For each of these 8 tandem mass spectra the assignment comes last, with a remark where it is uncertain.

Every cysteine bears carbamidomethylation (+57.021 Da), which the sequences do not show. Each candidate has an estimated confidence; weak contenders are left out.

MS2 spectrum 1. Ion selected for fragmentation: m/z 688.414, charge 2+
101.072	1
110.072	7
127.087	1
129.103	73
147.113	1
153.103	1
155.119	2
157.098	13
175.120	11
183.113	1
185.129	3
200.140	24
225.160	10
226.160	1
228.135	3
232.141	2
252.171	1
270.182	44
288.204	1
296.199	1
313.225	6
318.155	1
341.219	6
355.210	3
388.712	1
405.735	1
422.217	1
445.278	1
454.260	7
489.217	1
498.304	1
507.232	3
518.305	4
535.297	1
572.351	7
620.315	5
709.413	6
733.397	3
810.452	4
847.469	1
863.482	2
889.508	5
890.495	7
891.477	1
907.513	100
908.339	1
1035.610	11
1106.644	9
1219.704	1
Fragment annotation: {"175.120": "y1 +R", "288.204": "y2 +I", "572.351": "y5 +GNI", "709.413": "y6 +H", "355.210": "y6++", "810.452": "y7 +T", "405.735": "y7++", "907.513": "y8 +P", "454.260": "y8++", "1035.610": "y9 +K", "518.305": "y9++", "1106.644": "y10 +A", "157.098": "b2 +GV", "270.182": "b3 +L", "341.219": "b4 +A", "498.304": "y4-NH3", "889.508": "y8-H2O", "890.495": "y8-NH3", "252.171": "b3-H2O", "129.103": "a2", "313.225": "a4", "185.129": "internal LA", "200.140": "internal AK", "228.135": "internal NI", "422.217": "internal HGNI", "507.232": "internal PTHGN", "620.315": "internal PTHGNI", "110.072": "immonium H"}
Top candidate: GVLAKPTHGNIIR
Estimated confidence: 99%
Theoretical neutral mass: 1374.8096 Da
Cleavages seen: 9 of 12
Precursor neutral mass: 1374.813 Da

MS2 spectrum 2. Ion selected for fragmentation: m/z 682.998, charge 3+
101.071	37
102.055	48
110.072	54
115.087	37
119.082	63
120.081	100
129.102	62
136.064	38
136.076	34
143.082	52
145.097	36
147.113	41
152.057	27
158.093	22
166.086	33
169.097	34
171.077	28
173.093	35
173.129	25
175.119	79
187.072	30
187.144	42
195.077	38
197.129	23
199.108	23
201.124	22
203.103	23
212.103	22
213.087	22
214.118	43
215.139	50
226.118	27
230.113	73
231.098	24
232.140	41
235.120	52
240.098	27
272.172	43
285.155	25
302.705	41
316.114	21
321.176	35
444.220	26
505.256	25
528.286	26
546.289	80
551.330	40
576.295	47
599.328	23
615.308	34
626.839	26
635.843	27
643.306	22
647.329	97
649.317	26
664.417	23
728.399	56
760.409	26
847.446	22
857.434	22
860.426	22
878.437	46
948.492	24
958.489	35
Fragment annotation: {"147.113": "y1 +K", "321.176": "y3 +SS", "546.289": "y5 +PQ", "649.317": "y17+++", "230.113": "b2 +TQ", "878.437": "b8", "129.102": "y1-H2O", "615.308": "y6-H3PO4", "728.399": "y7-H3PO4", "857.434": "y8-H3PO4", "958.489": "y9-H3PO4", "212.103": "b2-H2O", "213.087": "b2-NH3", "860.426": "b8-H2O", "101.071": "immonium Q", "102.055": "immonium E", "110.072": "immonium H"}
Top candidate: TQEPHITAITELS[Phospho]PQSSK
Estimated confidence: 99%
Theoretical neutral mass: 2045.9671 Da
Cleavages seen: 6 of 17
Precursor neutral mass: 2045.972 Da

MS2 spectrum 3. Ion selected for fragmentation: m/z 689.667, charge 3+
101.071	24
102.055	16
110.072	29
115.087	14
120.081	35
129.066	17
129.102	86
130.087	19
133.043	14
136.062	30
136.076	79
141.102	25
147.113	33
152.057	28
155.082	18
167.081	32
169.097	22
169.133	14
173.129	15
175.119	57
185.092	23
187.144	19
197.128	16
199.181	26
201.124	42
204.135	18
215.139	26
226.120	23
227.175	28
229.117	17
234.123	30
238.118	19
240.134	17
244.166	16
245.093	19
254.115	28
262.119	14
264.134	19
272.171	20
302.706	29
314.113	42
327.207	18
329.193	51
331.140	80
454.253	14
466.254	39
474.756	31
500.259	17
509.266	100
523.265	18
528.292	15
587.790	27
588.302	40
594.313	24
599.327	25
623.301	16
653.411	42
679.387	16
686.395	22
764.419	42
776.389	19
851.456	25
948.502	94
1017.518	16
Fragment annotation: {"147.113": "y1 +K", "204.135": "y2 +G", "588.302": "y6", "776.389": "y8 +ST", "229.117": "b2 +VE", "129.102": "y1-H2O", "130.087": "y1-NH3", "679.387": "b6-H3PO4", "454.253": "b8-H3PO4++", "201.124": "a2", "101.071": "immonium Q", "102.055": "immonium E"}
Top candidate: VEKRPS[Phospho]IDATNSTAQANGK
Estimated confidence: 85%
Other contenders: VEKRPSIDAT[Phospho]NSTAQANGK [5%]
Theoretical neutral mass: 2065.9794 Da
Cleavages seen: 5 of 18
Precursor neutral mass: 2065.979 Da

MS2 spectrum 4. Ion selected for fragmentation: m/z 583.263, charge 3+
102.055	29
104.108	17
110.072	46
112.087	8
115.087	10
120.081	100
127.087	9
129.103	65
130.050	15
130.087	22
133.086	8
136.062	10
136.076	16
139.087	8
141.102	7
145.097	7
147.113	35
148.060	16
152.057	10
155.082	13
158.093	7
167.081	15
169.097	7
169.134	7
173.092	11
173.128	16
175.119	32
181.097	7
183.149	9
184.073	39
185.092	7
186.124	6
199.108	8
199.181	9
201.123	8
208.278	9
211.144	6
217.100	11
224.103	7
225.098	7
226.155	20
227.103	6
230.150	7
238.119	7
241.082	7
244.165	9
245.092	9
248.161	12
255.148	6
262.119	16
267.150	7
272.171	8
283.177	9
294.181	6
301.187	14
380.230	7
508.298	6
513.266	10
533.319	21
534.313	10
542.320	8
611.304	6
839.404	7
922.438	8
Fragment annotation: {"147.113": "y1 +K", "294.181": "y2 +F", "611.304": "y5 +TDT", "839.404": "y7 +PM", "262.119": "b2 +FN", "129.103": "y1-H2O", "130.087": "y1-NH3", "922.438": "y8-H3PO4", "245.092": "b2-NH3", "283.177": "internal GPK", "380.230": "internal PGPK", "120.081": "immonium F"}
Top candidate: FNSPGPKT[Phospho]PMTDTFK
Estimated confidence: 60%
Other contenders: FNS[Phospho]PGPKTPMTDTFK [25%]
Precursor neutral mass: 1746.767 Da

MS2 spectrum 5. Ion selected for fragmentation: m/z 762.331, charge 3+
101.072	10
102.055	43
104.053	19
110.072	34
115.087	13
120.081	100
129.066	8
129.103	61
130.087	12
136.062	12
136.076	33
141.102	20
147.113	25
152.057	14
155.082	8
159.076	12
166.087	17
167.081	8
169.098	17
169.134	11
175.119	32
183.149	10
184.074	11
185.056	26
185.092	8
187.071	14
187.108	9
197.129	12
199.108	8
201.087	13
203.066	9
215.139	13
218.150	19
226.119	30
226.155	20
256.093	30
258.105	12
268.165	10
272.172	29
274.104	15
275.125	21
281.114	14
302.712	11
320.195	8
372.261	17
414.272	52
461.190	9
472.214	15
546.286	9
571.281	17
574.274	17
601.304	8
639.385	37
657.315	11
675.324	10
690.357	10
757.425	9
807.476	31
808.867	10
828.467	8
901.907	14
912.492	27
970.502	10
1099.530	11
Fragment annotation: {"147.113": "y1 +K", "218.150": "y2 +A", "414.272": "y4 +PV", "639.385": "y6 +PQ", "320.195": "y6++", "807.476": "y8 +PA", "275.125": "b2 +HH", "461.190": "b4 +DA", "574.274": "b5 +L", "675.324": "b6 +T", "129.103": "y1-H2O", "130.087": "y1-NH3", "657.315": "b6-H2O", "268.165": "internal PVA", "101.072": "immonium Q", "102.055": "immonium E", "110.072": "immonium H", "136.076": "immonium Y"}
Top candidate: HHDALTYS[Phospho]DNDEPAPQPVAK
Estimated confidence: 65%
Other contenders: HHDALTY[Phospho]SDNDEPAPQPVAK [20%]
Precursor neutral mass: 2283.971 Da

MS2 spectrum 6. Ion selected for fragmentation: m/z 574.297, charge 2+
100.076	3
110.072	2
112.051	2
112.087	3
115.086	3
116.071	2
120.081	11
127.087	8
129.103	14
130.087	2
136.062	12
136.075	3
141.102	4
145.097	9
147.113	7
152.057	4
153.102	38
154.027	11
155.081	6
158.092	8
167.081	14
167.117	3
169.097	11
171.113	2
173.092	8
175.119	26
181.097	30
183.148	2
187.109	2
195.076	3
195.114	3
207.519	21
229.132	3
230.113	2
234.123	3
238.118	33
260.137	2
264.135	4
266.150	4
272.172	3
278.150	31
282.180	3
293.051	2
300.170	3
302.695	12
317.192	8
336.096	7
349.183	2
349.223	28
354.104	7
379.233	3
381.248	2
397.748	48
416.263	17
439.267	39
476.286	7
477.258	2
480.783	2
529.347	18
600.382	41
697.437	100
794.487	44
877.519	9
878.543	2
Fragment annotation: {"175.119": "y1 +R", "317.192": "y3 +AA", "416.263": "y4 +V", "529.347": "y5 +I", "600.382": "y6 +A", "697.437": "y7 +P", "349.223": "y7++", "794.487": "y8 +P", "397.748": "y8++", "173.092": "b2 +AT", "354.104": "b3 +T[Phospho]", "158.092": "y1-NH3", "229.132": "y2-NH3", "300.170": "y3-NH3", "877.519": "y9-H3PO4", "439.267": "y9-H3PO4++", "155.081": "b2-H2O", "336.096": "b3-H2O", "145.097": "a2", "141.102": "internal PA-CO", "167.117": "internal PP-CO", "169.097": "internal PA", "171.113": "internal VA", "195.114": "internal PP", "266.150": "internal PPA", "282.180": "internal PAI", "379.233": "internal PPAI", "381.248": "internal PAIV", "112.087": "immonium R-NH3"}
Top candidate: ATT[Phospho]PPAIVAAR
Estimated confidence: 99%
Theoretical neutral mass: 1146.5798 Da
Cleavages seen: 8 of 10
Precursor neutral mass: 1146.579 Da

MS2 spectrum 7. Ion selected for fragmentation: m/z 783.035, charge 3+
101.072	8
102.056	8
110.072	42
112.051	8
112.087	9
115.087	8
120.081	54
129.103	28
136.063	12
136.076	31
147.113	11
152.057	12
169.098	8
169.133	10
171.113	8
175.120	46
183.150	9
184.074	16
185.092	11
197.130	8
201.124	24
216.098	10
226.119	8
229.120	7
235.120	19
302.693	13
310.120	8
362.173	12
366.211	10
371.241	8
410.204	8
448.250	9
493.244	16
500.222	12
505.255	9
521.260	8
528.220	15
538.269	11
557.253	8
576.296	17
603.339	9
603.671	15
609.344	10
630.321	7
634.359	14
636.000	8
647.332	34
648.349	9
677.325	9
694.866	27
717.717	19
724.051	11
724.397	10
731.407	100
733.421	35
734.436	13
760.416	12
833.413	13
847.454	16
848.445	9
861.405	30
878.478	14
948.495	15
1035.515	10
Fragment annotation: {"175.120": "y1 +R", "448.250": "y4 +SVS", "634.359": "y6 +SV", "731.407": "y7 +P", "366.211": "y7++", "878.478": "y8 +F", "694.866": "y13++", "528.220": "b5-H3PO4", "861.405": "b8-H3PO4", "410.204": "internal PPTN", "110.072": "immonium H", "112.087": "immonium R-NH3", "120.081": "immonium F", "136.076": "immonium Y"}
Top candidate: S[Phospho]ASYHPHVPPTNTFPSVSVSR
Estimated confidence: 75%
Other contenders: SAS[Phospho]YHPHVPPTNTFPSVSVSR [15%]
Precursor neutral mass: 2346.083 Da

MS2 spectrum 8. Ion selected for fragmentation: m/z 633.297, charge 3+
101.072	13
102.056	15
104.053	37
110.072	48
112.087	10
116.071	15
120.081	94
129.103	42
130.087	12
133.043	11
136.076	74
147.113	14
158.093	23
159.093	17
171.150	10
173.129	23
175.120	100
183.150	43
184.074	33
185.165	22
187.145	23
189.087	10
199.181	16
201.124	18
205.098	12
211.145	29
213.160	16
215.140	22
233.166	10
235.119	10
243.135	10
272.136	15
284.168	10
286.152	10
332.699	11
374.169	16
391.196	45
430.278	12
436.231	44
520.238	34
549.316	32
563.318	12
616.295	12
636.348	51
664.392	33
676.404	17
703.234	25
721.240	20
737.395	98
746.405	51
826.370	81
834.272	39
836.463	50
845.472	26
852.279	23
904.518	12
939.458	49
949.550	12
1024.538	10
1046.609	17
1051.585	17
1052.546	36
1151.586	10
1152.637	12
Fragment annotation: {"175.120": "y1 +R", "436.231": "y3 +FN", "549.316": "y4 +I", "636.348": "y5 +S", "737.395": "y6 +T", "836.463": "y7 +V", "949.550": "y8 +L", "1046.609": "y9 +P", "721.240": "b8", "852.279": "b9 +M", "158.093": "y1-NH3", "272.136": "y2-NH3", "826.370": "y15-NH3++", "703.234": "b8-H2O", "834.272": "b9-H2O", "101.072": "a2", "173.129": "internal VT-CO", "183.150": "internal PL-CO", "185.165": "internal LV-CO", "189.087": "internal TS", "201.124": "internal VT", "211.145": "internal PL", "213.160": "internal LV", "104.053": "immonium M", "112.087": "immonium R-NH3", "120.081": "immonium F", "133.043": "immonium C(cam)"}
Top candidate: AGTGCGGCMPLVTSIFNR
Estimated confidence: 99%
Theoretical neutral mass: 1896.8645 Da
Cleavages seen: 9 of 17
Precursor neutral mass: 1896.869 Da

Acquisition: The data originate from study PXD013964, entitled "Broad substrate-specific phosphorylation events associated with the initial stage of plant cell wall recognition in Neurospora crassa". The biological source of the sample is Neurospora crassa. Protease: trypsin. Data acquired on Q Exactive.